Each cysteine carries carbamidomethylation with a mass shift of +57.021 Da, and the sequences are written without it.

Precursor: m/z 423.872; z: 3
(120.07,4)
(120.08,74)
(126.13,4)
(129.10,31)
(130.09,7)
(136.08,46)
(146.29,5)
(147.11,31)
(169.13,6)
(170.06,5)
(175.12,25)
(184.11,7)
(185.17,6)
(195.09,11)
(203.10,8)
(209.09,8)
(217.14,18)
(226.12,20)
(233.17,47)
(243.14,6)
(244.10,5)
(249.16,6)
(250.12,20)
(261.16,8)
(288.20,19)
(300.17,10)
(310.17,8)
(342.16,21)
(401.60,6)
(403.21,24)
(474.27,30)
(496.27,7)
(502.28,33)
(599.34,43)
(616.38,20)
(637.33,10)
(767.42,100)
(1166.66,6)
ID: GHFYQYGEIR
Probability: 99%
Modifications: none | Chemical formula: C59H80N16O16 | Calculated monoisotopic mass: 1268.5938 Da | Explained intensity: 32% | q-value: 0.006 | Measured neutral mass: 1268.594 Da | Order not fixed by the main ion series: G1-H2, Y4-Q5, G7-E8
Peak annotations: 120.08 F immonium | 136.08 Y immonium | 474.27 y4 | 175.12 y1 | 342.16 b3 | 288.20 y2 | 195.09 b2 | 637.33 y5

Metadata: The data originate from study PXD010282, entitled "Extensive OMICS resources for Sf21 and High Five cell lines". The study covers Spodoptera frugiperda and Trichoplusia ni. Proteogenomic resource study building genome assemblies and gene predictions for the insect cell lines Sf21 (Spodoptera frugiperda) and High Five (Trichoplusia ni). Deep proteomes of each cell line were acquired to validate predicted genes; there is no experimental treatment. Experimental condition: strain: High Five; material: cells; extract: tryptic peptides, high pH reversed-phase prefractionated; method: MaxQuant Andromeda peak list, HCD FTMS. Proteolysis was carried out with trypsin. Note that fragments of known charge are reported as if singly charged.